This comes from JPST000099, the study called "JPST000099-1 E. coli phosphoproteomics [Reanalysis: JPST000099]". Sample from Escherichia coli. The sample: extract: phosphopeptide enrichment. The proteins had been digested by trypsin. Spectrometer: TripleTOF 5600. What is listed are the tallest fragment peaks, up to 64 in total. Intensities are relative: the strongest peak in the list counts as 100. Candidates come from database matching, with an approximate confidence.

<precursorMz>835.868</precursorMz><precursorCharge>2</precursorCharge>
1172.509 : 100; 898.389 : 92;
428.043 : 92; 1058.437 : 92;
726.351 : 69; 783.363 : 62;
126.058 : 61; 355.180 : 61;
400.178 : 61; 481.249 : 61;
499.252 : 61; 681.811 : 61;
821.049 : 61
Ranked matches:
- GLNDVNC(+57.02)ATSYDDVK - possible
Interpreted peaks:
400.178	b4
481.249	b5-H2O
499.252	b5
1058.437	y9
1172.509	y10